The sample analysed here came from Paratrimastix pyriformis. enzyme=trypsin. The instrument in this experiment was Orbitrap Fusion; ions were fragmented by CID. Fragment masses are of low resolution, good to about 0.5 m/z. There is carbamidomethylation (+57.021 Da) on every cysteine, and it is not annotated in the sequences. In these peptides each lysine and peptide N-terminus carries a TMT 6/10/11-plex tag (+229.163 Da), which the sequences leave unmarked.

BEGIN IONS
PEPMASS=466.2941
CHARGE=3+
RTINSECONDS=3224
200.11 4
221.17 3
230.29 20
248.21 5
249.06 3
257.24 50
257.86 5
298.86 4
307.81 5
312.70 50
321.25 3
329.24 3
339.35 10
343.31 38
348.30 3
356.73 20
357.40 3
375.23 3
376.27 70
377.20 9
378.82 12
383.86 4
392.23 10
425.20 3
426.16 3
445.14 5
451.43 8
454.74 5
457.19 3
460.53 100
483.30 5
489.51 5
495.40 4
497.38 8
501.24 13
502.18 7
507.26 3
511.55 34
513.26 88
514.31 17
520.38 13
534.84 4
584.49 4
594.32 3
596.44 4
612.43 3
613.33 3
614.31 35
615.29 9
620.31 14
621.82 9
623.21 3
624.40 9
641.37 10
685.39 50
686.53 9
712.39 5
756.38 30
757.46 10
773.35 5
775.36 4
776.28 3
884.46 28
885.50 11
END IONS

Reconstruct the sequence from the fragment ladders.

The precursor appears at m/z 466.2941 with charge 3+; its neutral mass is 1395.860 Da.

We read the y series from the C-terminus, starting from water plus a proton (19.018):
y1 376.27: +357.25 = K(+229.16)
y2 513.26: +136.99 = H
y3 641.37: +128.11 = Q
y4 712.39: +71.02 = A
Last y ion to MH+: 684.48 = unidentified residues

With a proton (1.007) as the starting point, the b ladder from the N-terminus reads:
b1 329.24: +328.23 = V with the terminal +229.16
b3 501.24: +172.00 = maybe A + T, or D + G; order not shown
b4 614.31: +113.07 = L/I
b5 685.39: +71.08 = A
b6 756.38: +70.99 = A
b7 884.46: +128.08 = Q
Final b -> MH+ less water: 494.40 = maybe H + K(+229.16); order not shown

What the steps support is V<gap 172.00>LAAQHK; they leave the rest open. L = Leu or Ile.

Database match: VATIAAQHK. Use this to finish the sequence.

AT accounts for the 172.00 gap (calc. 172.085).
Whole peptide: calculated 1395.860 Da, measured 1395.860.

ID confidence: 0.99
Peaks accounted for: 257.24 = y2^2, 307.81 = b4^2, 329.24 = b1, 343.31 = b5^2, 356.73 = y4^2, 376.27 = y1, 377.20 = y1 isotope, 378.82 = b6^2, 392.23 = y5^2, 460.53 = precursor-H2O^3, 483.30 = b3-H2O, 501.24 = b3, 511.55 = b8^2, 513.26 = y2, 514.31 = y2 isotope, 534.84 = y8^2, 614.31 = b4, 615.29 = b4 isotope, 641.37 = y3, 685.39 = b5, 686.53 = b5 isotope, 712.39 = y4, 756.38 = b6, 757.46 = b6 isotope, 884.46 = b7, 885.50 = b7 isotope